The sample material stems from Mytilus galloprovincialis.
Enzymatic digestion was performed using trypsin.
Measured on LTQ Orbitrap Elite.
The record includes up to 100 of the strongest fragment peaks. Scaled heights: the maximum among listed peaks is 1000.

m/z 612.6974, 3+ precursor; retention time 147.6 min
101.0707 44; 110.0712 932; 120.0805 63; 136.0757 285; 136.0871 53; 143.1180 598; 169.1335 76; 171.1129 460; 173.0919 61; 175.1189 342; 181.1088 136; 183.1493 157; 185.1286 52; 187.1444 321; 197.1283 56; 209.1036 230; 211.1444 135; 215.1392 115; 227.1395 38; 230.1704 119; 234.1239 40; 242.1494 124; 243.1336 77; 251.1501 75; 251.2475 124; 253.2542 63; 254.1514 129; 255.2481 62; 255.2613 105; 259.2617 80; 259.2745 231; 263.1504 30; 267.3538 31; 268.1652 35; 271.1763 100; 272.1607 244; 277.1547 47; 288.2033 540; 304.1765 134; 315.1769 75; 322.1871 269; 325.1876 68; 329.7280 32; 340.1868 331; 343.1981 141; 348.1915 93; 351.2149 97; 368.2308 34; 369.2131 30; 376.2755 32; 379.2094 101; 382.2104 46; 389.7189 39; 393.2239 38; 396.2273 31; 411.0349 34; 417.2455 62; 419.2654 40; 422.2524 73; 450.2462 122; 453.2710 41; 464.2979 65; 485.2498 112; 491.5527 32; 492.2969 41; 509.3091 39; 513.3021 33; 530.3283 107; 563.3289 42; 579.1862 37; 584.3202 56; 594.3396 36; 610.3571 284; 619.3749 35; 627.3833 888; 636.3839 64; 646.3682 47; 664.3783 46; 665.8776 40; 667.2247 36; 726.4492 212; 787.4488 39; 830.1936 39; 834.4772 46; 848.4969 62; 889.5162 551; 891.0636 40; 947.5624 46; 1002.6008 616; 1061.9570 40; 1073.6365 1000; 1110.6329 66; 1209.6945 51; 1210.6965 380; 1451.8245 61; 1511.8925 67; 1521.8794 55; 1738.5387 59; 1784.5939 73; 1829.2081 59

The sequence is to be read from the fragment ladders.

The 3+ precursor ion, m/z 612.6974, has neutral mass 1835.070 Da.

Stepping through the y ions from the C-terminus, beginning from water plus a proton (19.018):
y1 175.1189: +156.1011 = R
y2 288.2033: +113.0844 = L/I
y3 417.2455: +129.0422 = E
y4 530.3283: +113.0828 = L/I
y5 627.3833: +97.0550 = P
y6 726.4492: +99.0659 = V
y7 889.5162: +163.0670 = Y
y8 1002.6008: +113.0846 = L/I
y9 1073.6365: +71.0357 = A
y10 1210.6965: +137.0600 = H
y? 1451.8245: +241.1280 = a gap that may be L/I + Q (this step gives no order)
Step from the final y ion to the whole peptide (MH+): 384.25 = an open gap

b series, N-terminal end first, starting from the mass of a proton (1.007):
b2 171.1129: +170.1056 = a gap that may be A + V, or G + L/I (this step gives no order)
b3 272.1607: +101.0478 = T
b? 513.3021: +241.1414 = a gap that may be L/I + Q (this step gives no order)
b? 834.4772: +321.1751 = an open gap
b? 947.5624: +113.0852 = L/I
b? 1110.6329: +163.0705 = Y
b? 1209.6945: +99.0616 = V

Given the precursor mass, the b ion at 272.1607 and the y ion at 1451.8245 break bonds that are 113.10 apart: L/I
Given the precursor mass, the b ion at 513.3021 and the y ion at 1451.8245 break bonds that are 128.04 apart: a gap that may be Q, or A + G (this step gives no order)
Given the precursor mass, the b ion at 513.3021 and the y ion at 1210.6965 break bonds that are 113.09 apart: L/I

Together the steps give <gap 170.1056>TL<gap 128.04>LHALYVPLELR, with each open stretch written as its mass. Mass does not tell L from I, so L stands for either.

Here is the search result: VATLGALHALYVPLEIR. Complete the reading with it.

170.1056 Da is VA, whose residues add up to 170.106.
128.04 Da is GA, whose residues add up to 128.059.
Calculated mass 1835.067 Da; observed 1835.070 Da.

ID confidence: confident
What each peak is: 1073.6365 is y9, 110.0712 is immonium H, 627.3833 is y5, 1002.6008 is y8, 143.1180 is a2, 889.5162 is y7, 288.2033 is y2, 171.1129 is b2, 1210.6965 is y10, 175.1189 is y1, 340.1868 is internal-PLE, 187.1444 is internal-TL-CO, 136.0757 is immonium Y, 610.3571 is y5-NH3, 322.1871 is internal-ALH, 272.1607 is b3, 209.1036 is internal-HA, 726.4492 is y6, 183.1493 is internal-PL-CO, 343.1981 is internal-ATLG, 181.1088 is internal-HA-CO, 211.1444 is internal-PL, 254.1514 is b3-H2O, 242.1494 is internal-LGA, 215.1392 is internal-TL, 485.2498 is internal-HALY, 530.3283 is y4, 379.2094 is internal-GALH, 271.1763 is y2-NH3, 348.1915 is internal-ALY, 243.1336 is internal-LE, 169.1335 is internal-VP-CO, 251.1501 is internal-LH, 1110.6329 is b11, 417.2455 is y3, 1451.8245 is y13, 173.0919 is internal-AT, 197.1283 is internal-VP, 185.1286 is internal-AL, 1209.6945 is b12, 277.1547 is internal-LY, 947.5624 is b10, 834.4772 is b9, 453.2710 is internal-PLEI, 393.2239 is internal-ALHA, 513.3021 is b6